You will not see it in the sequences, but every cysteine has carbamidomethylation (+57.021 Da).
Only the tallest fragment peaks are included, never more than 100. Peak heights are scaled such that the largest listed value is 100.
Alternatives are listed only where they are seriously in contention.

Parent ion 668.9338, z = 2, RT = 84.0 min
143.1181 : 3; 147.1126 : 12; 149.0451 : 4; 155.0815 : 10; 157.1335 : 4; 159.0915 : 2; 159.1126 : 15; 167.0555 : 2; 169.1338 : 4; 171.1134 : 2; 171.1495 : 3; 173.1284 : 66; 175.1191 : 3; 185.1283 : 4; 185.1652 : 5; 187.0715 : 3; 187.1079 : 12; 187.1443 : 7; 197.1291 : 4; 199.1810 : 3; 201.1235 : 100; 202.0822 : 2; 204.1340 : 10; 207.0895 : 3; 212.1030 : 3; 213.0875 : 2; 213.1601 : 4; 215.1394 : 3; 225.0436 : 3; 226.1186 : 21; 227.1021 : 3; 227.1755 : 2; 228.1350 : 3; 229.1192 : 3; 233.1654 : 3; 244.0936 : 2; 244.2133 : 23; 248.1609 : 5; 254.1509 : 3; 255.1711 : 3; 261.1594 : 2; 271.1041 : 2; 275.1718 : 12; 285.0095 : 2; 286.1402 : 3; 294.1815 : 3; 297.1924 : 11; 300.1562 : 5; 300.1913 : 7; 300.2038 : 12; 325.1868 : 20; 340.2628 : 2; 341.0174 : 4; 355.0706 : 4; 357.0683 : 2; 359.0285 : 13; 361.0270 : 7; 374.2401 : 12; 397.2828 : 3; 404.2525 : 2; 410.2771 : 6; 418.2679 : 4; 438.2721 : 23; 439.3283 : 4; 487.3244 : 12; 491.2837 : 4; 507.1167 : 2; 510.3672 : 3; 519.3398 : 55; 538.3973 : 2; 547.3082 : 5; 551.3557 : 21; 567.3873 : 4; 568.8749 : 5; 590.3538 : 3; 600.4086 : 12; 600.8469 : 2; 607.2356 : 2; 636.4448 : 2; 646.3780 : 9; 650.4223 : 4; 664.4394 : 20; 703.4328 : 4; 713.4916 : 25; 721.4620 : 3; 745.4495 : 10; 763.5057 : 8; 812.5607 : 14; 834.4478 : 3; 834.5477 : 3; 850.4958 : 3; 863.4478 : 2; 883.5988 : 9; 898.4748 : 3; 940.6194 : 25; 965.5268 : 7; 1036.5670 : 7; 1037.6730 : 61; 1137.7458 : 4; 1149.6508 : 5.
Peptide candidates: {"SIVPGAVLIIVAGK": 0.99}
PTMs: none | Formula: C63H113N15O16 | Explained intensity: 65% | Protein: Large ribosomal subunit protein eL6 (EHI_067520, C4M9F8) | Residues: 58-71 | Species: Entamoeba histolytica | Stretches of unproven order: S1-I2
Assignments:
  147.1126 y1 +K
  204.1340 y2 +G
  275.1718 y3 +A
  374.2401 y4 +V
  487.3244 y5 +I
  600.4086 y6 +I
  713.4916 y7 +L
  812.5607 y8 +V
  883.5988 y9 +A
  940.6194 y10 +G
  1037.6730 y11 +P
  519.3398 y11^2
  568.8749 y12^2 +V
  201.1235 b2 +SI
  300.1913 b3 +V
  187.1079 y2-NH3
  173.1284 a2
  143.1181 int AV-CO
  155.0815 int PG
  169.1338 int VP-CO
  171.1134 int AV
  185.1652 int IV-CO
  197.1291 int VP
  199.1810 int LI-CO
  213.1601 int IV
  226.1186 int PGA
  227.1755 int LI
  228.1350 int GAV
  254.1509 int VPG
  325.1868 int VPGA
  397.2828 int AVLI
  438.2721 int PGAVL
  439.3283 int VLII
  551.3557 int PGAVLI
Looks chimeric with: SVLADFLVSSGLK [z=2] - y4 404.2525, y5 491.2837, y6 590.3538, y7 703.4328, y9 965.5268, y10 1036.5670, y11 1149.6508

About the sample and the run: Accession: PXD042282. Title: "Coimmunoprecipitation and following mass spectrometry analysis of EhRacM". The biological source of the sample is Entamoeba histolytica HM-1:IMSS. Sample conditions: strain: HM-1:IMSS; material: trophozoites; genotype: HA-EhRacM overexpression; treatment: DSP crosslinking; medium: BIS medium; extract: anti-HA co-immunoprecipitation eluate. Proteins were subjected to digestion with trypsin. These spectra were measured on Orbitrap Fusion Lumos.